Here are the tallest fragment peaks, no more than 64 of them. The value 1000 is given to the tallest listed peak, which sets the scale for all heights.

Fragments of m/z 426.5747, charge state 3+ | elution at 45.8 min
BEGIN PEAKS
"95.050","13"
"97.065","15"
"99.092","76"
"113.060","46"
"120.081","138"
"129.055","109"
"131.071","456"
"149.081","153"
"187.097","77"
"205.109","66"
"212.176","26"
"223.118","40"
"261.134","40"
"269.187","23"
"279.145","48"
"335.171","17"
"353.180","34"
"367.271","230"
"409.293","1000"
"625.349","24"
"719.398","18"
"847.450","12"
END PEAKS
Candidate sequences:
1. FGLLQDSEKLK (prob. 60%)
Assigned peaks:
BEGIN PEAKS
"95.050","13" <?>
"97.065","15" <?>
"99.092","76" <?>
"113.060","46" <?>
"120.081","138" <imm. F>
"129.055","109" <?>
"131.071","456" <?>
"149.081","153" <?>
"187.097","77" <?>
"205.109","66" <?>
"212.176","26" <?>
"223.118","40" <?>
"261.134","40" <?>
"269.187","23" <?>
"279.145","48" <?>
"335.171","17" <?>
"353.180","34" <?>
"367.271","230" <?>
"409.293","1000" <?>
"625.349","24" <?>
"719.398","18" <y6>
"847.450","12" <y7>
END PEAKS

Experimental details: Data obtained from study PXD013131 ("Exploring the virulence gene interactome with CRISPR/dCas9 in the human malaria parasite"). In terms of species, the sample is from Plasmodium falciparum 3D7. Proteins were digested with trypsin. Instrument: Q Exactive HF-X, HCD.